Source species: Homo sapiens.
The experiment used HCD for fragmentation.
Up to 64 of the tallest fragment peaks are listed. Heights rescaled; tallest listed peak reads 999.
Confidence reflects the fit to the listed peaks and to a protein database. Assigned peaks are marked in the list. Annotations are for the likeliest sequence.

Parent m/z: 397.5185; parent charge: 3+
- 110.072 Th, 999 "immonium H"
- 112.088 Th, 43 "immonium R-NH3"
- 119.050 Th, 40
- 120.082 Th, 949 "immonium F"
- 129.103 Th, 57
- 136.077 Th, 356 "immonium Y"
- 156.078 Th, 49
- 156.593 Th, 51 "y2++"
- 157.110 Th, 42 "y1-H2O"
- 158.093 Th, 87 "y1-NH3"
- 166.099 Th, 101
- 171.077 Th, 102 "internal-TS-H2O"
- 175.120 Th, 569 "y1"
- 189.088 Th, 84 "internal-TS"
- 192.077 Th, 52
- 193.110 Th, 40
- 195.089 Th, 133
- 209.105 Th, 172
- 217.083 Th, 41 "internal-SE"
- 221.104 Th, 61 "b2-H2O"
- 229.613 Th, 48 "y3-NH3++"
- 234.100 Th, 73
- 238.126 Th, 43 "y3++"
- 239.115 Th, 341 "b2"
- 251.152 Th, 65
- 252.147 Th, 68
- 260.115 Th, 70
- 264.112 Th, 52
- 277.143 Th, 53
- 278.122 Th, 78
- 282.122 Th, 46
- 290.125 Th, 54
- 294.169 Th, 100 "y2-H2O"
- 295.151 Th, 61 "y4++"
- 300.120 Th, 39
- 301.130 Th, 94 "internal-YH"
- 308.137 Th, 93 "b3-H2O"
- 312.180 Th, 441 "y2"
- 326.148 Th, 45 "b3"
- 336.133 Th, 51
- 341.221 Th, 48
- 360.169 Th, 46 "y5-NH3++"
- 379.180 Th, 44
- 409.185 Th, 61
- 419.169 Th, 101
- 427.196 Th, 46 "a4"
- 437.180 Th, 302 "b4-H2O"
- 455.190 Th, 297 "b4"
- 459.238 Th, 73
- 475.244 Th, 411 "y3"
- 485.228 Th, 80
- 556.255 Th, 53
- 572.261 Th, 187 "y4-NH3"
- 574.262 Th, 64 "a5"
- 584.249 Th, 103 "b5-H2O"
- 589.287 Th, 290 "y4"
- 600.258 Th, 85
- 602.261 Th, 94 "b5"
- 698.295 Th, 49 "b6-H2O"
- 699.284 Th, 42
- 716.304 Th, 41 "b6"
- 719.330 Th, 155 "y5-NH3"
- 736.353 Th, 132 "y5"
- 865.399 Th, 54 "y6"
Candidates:
- HTSEFNYHR (firm)
Molecular formula: C52H71N17O16 | Calculated monoisotopic mass: 1189.5265 Da | Share of listed intensity explained: 79% | Backbone bonds with an ion: 7 of 8 | Protein: Zinc finger and BTB domain-containing protein 39 (ZBTB39, O15060) | Precursor neutral mass: 1189.534 Da | Order not fixed by the main ion series: H1-T2